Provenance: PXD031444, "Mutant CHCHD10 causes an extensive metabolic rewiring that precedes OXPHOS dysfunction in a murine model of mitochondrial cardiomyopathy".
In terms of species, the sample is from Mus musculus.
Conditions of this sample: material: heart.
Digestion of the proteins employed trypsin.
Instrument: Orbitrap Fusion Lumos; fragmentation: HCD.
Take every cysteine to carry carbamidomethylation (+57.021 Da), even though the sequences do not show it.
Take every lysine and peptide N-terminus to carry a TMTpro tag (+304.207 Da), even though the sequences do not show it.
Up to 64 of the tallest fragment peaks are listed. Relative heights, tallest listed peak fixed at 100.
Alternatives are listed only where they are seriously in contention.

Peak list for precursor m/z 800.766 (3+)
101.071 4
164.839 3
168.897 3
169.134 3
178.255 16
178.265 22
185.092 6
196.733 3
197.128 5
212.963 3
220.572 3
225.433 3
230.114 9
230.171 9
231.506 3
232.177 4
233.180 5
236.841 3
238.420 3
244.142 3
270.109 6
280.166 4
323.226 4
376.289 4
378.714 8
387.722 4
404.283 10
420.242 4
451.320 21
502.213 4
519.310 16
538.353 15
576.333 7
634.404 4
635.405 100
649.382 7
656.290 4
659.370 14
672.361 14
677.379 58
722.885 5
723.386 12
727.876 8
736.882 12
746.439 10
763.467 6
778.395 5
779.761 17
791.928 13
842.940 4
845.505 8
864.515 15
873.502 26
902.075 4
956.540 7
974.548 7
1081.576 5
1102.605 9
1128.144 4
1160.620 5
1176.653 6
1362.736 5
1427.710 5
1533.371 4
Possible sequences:
* VDGTPVTQGM[Oxidation]ETTQPSK (confidence 90%)
Molecular formula: C89[13C]14H172N22[15N]4O36S
Share of listed intensity explained: 58%
Peak identities:
mz,ion
451.320,y1
538.353,y2
635.405,y3
763.467,y4
864.515,y5
404.283,b1
519.310,b2
576.333,b3
677.379,b4
873.502,b6
974.548,b7
1102.605,b8
746.439,y4-NH3
659.370,b4-H2O
956.540,b7-H2O
376.289,a1
649.382,a4
845.505,a6
169.134,int PV-CO
185.092,int PS
197.128,int PV
230.114,int TQ
101.071,imm Q